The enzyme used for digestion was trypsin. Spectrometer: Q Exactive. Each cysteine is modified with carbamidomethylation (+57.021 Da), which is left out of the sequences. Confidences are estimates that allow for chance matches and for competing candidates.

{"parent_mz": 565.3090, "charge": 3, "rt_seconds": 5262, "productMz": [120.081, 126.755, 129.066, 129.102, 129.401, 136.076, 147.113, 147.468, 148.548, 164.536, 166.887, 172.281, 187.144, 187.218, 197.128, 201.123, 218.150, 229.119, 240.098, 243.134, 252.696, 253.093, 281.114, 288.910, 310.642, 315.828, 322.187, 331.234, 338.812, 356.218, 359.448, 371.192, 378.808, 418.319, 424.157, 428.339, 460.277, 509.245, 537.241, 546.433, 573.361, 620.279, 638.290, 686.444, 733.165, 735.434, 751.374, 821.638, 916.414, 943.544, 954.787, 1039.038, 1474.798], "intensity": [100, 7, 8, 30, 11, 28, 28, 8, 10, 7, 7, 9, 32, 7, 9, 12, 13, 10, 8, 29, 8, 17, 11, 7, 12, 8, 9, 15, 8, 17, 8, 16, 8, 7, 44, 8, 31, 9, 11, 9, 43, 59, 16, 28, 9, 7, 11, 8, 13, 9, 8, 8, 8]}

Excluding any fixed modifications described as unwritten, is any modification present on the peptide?
No, none.

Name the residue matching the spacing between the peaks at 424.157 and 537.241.
Gap 113.084: leucine or isoleucine (L/I), residue mass 113.084.

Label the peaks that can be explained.
* 147.113 = y1+ +K
* 218.150 = y2+ +A
* 331.234 = y3+ +I
* 460.277 = y4+ +E
* 573.361 = y5+ +I
* 686.444 = y6+ +I
* 943.544 = y8+ +EQ
* 253.093 = b2+ +HD
* 424.157 = b4+ +GN
* 537.241 = b5+ +L
* 638.290 = b6+ +T
* 751.374 = b7+ +L
* 129.102 = y1-H2O+
* 201.123 = y2-NH3+
* 620.279 = b6-H2O+
* 310.642 = b6-H2O++
* 509.245 = a5+
* 243.134 = int LE
* 356.218 = int IIE
* 371.192 = int LEQ

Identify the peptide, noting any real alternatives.
- HDGNLTLEQIIEIAK: high, 99%